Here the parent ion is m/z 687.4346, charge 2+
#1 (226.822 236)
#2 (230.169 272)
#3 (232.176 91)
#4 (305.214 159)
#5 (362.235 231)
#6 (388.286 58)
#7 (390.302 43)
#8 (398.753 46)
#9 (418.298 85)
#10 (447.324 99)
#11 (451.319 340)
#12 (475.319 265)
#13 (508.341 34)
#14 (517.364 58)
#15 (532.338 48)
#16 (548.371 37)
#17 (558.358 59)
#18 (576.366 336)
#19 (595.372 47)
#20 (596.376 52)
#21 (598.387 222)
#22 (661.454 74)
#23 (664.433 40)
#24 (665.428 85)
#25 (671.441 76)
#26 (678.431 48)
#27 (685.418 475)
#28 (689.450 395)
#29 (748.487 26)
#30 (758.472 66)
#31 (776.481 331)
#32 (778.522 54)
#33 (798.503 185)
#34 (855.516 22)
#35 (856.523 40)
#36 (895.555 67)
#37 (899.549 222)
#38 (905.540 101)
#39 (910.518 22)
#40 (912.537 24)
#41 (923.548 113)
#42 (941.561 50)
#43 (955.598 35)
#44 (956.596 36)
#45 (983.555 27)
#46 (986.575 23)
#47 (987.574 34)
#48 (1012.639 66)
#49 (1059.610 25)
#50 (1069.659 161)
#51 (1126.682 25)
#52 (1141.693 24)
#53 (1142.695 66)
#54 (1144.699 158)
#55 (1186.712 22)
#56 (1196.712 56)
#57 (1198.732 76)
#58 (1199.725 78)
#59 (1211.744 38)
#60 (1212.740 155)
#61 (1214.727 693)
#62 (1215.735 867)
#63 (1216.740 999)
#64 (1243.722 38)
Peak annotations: [(451.319, "y1"), (598.387, "y2"), (685.418, "y3"), (798.503, "y4"), (899.549, "y5"), (1012.639, "y6"), (362.235, "b1"), (475.319, "b2"), (576.366, "b3"), (689.450, "b4"), (776.481, "b5"), (923.548, "b6"), (558.358, "b3-18"), (671.441, "b4-18"), (758.472, "b5-18"), (905.540, "b6-18"), (447.324, "a2"), (548.371, "a3"), (661.454, "a4"), (748.487, "a5"), (895.555, "a6"), (678.431, "prec-18^2"), (305.214, "cleaved tag")]
Proposed sequence: (tmtpro)-GLTLSFK(tmtpro), high
Elemental formula: C52[13C]14H110N10[15N]4O16; Theoretical neutral mass: 1372.8575 Da; Error: -2.1 ppm; Source protein: Lipoprotein (Bd3489, Q6MHQ1); Residues: 189-195; Measured neutral mass: 1372.855 Da; Order not shown by the fragments: none

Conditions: The sample was prepared from Bdellovibrio bacteriovorus HD100. Recorded for this sample: strain: HD100 and K-12 MG1655; material: cell pellet; genotype: wild type; medium: Ca/HEPES buffer. Cleavage enzyme: trypsin. The instrument was Orbitrap Fusion Lumos.